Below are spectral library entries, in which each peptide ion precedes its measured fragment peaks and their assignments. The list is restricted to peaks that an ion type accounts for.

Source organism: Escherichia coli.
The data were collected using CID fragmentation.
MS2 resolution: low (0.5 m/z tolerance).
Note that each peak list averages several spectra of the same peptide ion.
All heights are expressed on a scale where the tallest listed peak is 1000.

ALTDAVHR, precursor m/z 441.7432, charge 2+
<175.10, 52> <y1>
<185.10, 69> <b2>
<286.30, 46> <b3>
<312.30, 133> <y2>
<340.90, 181> <y6-H2O^2+>
<349.80, 542> <y6^2+>
<383.20, 31> <b4-H2O>
<401.20, 28> <b4>
<406.40, 93> <y7^2+>
<411.20, 149> <y3>
<412.40, 27> <y3 iso1>
<433.00, 1000> <parent-H2O^2+>
<454.20, 33> <b5-H2O>
<472.30, 27> <b5>
<482.30, 207> <y4>
<483.30, 46> <y4 iso1>
<553.30, 23> <b6-H2O>
<571.30, 19> <b6>
<597.30, 216> <y5>
<598.30, 67> <y5 iso1>
<698.40, 577> <y6>
<699.40, 179> <y6 iso1>
<708.40, 72> <b7>
<709.50, 33> <b7 iso1>
Reliability: almost certain